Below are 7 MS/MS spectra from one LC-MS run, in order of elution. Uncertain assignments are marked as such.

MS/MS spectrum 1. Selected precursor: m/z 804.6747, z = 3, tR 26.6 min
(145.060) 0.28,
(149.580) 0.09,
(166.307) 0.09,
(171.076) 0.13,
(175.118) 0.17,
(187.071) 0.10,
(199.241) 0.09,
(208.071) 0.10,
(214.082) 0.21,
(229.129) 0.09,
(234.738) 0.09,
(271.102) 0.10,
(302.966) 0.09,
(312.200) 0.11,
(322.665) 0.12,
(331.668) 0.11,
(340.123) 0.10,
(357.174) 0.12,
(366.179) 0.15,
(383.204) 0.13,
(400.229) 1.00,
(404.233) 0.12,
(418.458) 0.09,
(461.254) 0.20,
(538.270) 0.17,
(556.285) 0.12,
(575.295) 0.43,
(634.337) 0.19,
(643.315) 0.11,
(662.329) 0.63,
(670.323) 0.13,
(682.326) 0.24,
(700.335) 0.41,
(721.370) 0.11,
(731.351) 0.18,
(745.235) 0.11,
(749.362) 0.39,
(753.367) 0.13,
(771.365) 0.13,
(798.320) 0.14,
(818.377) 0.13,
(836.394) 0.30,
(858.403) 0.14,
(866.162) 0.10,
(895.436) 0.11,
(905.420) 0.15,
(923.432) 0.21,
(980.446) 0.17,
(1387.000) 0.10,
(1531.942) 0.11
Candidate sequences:
1) (tmt)-SSGNSSSSGSGSGSTSAGSSS(ph)PGAR [0.80]
2) (tmt)-SSGNSSSSGSGSGSTSAGSS(ph)SPGAR [0.15]
Organism: Homo sapiens
Identified fragments for the leading candidate:
175.118	y_1
400.229	y_4
798.320	y_8
404.233	b_2
461.254	b_3
575.295	b_4
662.329	b_5
749.362	b_6
836.394	b_7
923.432	b_8
980.446	b_9
229.129	y_2-NH3
383.204	y_4-NH3
556.285	y_6-H3PO4
643.315	y_7-H3PO4
700.335	y_8-H3PO4
771.365	y_9-H3PO4
858.403	y_10-H3PO4
731.351	b_6-H2O
818.377	b_7-H2O
905.420	b_8-H2O
634.337	a_5
721.370	a_6
145.060	internal SG

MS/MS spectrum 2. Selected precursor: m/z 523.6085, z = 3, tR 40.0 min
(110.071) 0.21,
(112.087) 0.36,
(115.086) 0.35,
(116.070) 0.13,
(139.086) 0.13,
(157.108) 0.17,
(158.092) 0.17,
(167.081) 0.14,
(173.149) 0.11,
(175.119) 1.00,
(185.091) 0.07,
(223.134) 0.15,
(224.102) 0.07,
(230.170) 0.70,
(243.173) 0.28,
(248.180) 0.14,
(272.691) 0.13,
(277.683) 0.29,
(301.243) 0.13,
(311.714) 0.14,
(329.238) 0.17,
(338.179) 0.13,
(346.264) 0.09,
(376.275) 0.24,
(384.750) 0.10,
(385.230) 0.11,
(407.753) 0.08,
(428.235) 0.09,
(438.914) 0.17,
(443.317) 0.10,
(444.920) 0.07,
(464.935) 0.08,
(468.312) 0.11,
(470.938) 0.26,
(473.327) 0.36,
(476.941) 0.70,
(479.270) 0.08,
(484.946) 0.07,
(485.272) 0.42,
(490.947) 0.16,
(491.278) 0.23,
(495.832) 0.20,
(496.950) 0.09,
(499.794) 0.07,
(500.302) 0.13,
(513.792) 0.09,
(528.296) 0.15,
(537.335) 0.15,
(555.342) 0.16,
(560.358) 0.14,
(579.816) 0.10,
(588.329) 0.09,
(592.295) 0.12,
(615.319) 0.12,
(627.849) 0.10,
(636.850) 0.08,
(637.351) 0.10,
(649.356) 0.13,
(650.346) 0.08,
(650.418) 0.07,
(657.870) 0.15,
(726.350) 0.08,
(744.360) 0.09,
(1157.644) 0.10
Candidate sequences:
1) (tmt)-VRS(ph)LETENRR [0.85]
2) (tmt)-VRSLET(ph)ENRR [0.10]
Organism: Homo sapiens
Identified fragments for the leading candidate:
175.119	y_1
223.134	y_3^2
338.179	y_5^2
329.238	b_1
243.173	b_2^2
157.108	y_1-H2O
158.092	y_1-NH3
428.235	y_3-NH3
468.312	b_2-NH3
277.683	b_3-H3PO4^2
513.792	b_7-H3PO4^2
301.243	a_1
490.947	parent-H3PO4^3
112.087	immonium R-NH3
230.170	cleaved tag
491.278	parent-H3PO4^3 iso1

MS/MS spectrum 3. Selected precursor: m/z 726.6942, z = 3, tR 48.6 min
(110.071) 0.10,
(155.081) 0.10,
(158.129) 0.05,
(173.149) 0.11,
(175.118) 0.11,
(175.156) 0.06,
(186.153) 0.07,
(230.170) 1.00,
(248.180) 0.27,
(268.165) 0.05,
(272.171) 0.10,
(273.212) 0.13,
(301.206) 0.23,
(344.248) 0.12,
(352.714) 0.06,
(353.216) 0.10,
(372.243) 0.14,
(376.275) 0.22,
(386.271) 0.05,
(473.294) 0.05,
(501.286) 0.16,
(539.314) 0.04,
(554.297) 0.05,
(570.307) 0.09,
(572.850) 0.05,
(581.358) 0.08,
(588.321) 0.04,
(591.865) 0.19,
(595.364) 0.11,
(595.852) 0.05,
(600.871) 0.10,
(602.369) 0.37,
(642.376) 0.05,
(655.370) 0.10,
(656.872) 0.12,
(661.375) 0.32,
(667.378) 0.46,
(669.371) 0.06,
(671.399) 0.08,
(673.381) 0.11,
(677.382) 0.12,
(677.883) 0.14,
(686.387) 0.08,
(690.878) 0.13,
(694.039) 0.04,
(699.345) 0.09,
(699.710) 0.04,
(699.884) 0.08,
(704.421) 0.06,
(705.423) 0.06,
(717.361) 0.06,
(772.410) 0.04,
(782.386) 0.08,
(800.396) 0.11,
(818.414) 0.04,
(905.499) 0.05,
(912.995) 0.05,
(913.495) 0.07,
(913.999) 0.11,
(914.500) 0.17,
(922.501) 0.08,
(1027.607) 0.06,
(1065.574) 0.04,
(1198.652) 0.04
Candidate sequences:
1) (tmt)-AAESET(ph)PGK(tmt)S(ph)PEK(tmt) [0.98]
Organism: Homo sapiens
Identified fragments:
376.275	y_1
602.369	y_3
301.206	b_1
372.243	b_2
501.286	b_3
588.321	b_4
717.361	b_5
591.865	y_7-H3PO4^2
570.307	b_4-H2O
699.345	b_5-H2O
800.396	b_6-H3PO4
273.212	a_1
344.248	a_2
473.294	a_3
694.039	parent-H3PO4^3
230.170	cleaved tag

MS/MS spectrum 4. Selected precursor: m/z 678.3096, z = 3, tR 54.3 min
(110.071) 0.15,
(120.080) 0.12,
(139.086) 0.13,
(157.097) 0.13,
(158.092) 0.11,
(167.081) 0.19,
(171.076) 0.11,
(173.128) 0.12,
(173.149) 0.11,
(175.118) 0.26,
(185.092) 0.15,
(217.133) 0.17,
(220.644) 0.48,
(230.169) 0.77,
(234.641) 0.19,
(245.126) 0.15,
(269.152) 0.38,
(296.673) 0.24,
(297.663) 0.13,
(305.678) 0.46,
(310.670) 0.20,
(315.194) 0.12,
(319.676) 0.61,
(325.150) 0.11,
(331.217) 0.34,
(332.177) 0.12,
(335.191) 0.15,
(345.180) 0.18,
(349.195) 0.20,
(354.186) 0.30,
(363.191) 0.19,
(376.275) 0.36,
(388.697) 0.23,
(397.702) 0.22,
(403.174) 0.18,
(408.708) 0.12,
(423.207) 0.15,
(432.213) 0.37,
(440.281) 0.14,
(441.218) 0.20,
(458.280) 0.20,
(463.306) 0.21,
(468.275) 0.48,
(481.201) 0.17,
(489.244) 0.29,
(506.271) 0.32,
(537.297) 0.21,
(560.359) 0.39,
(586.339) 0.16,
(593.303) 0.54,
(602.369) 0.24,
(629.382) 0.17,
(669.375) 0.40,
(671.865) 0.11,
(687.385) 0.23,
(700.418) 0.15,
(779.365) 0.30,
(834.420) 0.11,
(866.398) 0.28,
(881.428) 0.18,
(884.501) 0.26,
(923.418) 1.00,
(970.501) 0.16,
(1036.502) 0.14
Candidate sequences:
1) (tmt)-THS(ph)TSSSLGSGESPFSR [0.90]
2) (tmt)-THST(ph)SSSLGSGESPFSR [0.05]
Organism: Homo sapiens
Identified fragments for the leading candidate:
175.118	y_1
506.271	y_4
593.303	y_5
779.365	y_7
866.398	y_8
923.418	y_9
1036.502	y_10
331.217	b_1
468.275	b_2
234.641	b_2^2
158.092	y_1-NH3
245.126	y_2-NH3
489.244	y_4-NH3
537.297	b_3-H3PO4
269.152	b_3-H3PO4^2
319.676	b_4-H3PO4^2
363.191	b_5-H3PO4^2
403.174	b_5-H2O^2
440.281	a_2
157.097	internal SP-CO
167.081	internal SP-H2O
185.092	internal SP
110.071	immonium H
120.080	immonium F
230.169	cleaved tag

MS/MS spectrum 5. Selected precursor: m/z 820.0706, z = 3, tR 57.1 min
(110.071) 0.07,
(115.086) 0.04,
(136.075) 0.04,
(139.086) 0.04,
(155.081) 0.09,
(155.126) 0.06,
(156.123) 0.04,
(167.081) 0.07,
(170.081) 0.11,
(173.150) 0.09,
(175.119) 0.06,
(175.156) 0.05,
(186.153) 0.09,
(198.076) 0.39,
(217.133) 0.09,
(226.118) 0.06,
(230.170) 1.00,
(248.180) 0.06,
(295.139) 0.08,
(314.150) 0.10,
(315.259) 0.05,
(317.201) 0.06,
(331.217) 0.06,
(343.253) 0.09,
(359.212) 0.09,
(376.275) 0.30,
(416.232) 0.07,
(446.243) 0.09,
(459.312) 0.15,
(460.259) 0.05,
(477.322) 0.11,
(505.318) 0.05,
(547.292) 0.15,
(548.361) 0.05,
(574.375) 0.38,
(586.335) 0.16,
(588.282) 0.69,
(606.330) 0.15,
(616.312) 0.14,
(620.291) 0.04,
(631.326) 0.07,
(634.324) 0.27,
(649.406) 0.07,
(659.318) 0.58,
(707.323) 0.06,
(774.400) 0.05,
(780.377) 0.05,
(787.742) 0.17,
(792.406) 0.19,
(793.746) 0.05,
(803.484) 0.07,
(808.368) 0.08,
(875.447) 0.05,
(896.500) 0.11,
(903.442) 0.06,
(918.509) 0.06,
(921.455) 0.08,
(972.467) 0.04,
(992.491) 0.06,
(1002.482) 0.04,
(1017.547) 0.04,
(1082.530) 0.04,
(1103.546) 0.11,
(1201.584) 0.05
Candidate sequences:
1) (tmt)-ETC(cam)STLAES(ph)PRNGLQEK(tmt) [0.90]
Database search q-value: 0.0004; Organism: Homo sapiens
Identified fragments:
376.275	y_1
505.318	y_2
803.484	y_5
359.212	b_1
460.259	b_2
620.291	b_3
707.323	b_4
808.368	b_5
921.455	b_6
992.491	b_7
903.442	b_6-H2O
331.217	a_1
780.377	a_5
230.170	cleaved tag

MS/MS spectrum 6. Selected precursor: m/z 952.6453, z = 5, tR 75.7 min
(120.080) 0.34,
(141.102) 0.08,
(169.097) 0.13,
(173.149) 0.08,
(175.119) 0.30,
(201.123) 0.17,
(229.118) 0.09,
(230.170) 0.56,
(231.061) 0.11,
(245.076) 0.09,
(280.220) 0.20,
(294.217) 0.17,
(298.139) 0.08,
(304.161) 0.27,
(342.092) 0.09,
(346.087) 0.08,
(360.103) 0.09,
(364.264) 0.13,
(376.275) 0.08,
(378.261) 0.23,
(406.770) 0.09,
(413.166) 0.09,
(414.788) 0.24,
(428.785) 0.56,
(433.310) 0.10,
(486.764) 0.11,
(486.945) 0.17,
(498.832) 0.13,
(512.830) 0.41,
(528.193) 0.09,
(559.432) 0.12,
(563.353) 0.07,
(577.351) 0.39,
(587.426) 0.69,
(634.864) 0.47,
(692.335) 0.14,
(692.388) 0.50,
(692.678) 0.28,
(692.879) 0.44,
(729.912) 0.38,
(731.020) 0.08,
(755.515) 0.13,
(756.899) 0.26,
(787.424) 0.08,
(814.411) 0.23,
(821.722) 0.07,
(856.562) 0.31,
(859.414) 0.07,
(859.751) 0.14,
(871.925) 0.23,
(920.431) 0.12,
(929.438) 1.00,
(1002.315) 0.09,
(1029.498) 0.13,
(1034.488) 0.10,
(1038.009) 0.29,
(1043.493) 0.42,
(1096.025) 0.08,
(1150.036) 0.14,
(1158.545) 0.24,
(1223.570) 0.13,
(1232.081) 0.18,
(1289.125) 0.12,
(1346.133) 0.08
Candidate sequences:
1) (tmt)-K(tmt)PATPAEDDEDDDIDLFGS(ph)DNEEEDK(tmt)EAAQLREER [0.99]
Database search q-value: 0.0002; Organism: Homo sapiens
Identified fragments:
175.119	y_1
304.161	y_2
486.764	y_8^2
729.912	y_10^2
486.945	y_10^3
787.424	y_11^2
1038.009	y_15^2
587.426	b_1
294.217	b_1^2
755.515	b_3
378.261	b_3^2
856.562	b_4
428.785	b_4^2
512.830	b_6^2
577.351	b_7^2
634.864	b_8^2
756.899	b_10^2
814.411	b_11^2
871.925	b_12^2
929.438	b_13^2
1043.493	b_15^2
1029.498	y_15-NH3^2
1158.545	y_18-H3PO4^2
1232.081	y_19-H3PO4^2
1346.133	y_21-H3PO4^2
920.431	b_13-H2O^2
1034.488	b_15-H2O^2
559.432	a_1
141.102	internal PA-CO
169.097	internal PA
201.123	internal DI-CO
229.118	internal DI
231.061	internal DD
245.076	internal ED
298.139	internal PAE
342.092	internal EDD-H2O
346.087	internal DDD
360.103	internal EDD
413.166	internal PAED
528.193	internal PAEDD
120.080	immonium F
230.170	cleaved tag

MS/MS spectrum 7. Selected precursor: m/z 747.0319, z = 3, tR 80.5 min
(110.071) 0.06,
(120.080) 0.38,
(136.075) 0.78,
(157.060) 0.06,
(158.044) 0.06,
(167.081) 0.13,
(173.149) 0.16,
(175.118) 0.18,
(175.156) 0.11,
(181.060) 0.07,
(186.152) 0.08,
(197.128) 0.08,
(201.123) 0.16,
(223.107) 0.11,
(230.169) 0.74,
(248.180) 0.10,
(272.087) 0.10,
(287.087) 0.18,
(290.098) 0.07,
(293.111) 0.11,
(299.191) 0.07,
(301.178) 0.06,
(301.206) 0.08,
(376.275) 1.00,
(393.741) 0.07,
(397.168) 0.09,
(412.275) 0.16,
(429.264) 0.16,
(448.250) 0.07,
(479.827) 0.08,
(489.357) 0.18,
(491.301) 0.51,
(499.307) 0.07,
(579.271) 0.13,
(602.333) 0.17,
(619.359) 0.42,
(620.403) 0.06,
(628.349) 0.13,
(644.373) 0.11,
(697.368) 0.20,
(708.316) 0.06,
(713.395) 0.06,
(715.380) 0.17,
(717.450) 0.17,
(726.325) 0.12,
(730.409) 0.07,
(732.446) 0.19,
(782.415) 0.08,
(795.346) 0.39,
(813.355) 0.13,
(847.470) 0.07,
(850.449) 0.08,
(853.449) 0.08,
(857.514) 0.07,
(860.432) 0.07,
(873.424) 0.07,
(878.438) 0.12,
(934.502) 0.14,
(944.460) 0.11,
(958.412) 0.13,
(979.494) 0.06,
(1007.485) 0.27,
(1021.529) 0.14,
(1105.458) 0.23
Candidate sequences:
1) (tmt)-S(ph)LSESYELSSDLQDK(tmt) [0.99]
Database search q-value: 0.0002; Organism: Homo sapiens
Identified fragments:
376.275	y_1
491.301	y_2
619.359	y_3
732.446	y_4
847.470	y_5
934.502	y_6
1021.529	y_7
397.168	b_1
726.325	b_4
813.355	b_5
1105.458	b_7
602.333	y_3-NH3
301.178	y_3-H2O^2
412.275	b_2-H3PO4
499.307	b_3-H3PO4
579.271	b_3-H2O
628.349	b_4-H3PO4
708.316	b_4-H2O
715.380	b_5-H3PO4
795.346	b_5-H2O
878.438	b_6-H3PO4
958.412	b_6-H2O
1007.485	b_7-H3PO4
201.123	internal LS
272.087	internal SSD-H2O
290.098	internal SSD
293.111	internal YE
136.075	immonium Y
230.169	cleaved tag

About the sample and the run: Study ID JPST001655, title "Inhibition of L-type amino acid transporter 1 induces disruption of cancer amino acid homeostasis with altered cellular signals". Organism: Homo sapiens. Conditions of this sample: material: biliary tract cancer cells; strain: KKU-100; time: 15 min; extract: Fe(III)-IMAC phosphopeptide enrichment. The protein sample was treated with trypsin for digestion. The experiment used Q Exactive as its mass spectrometer.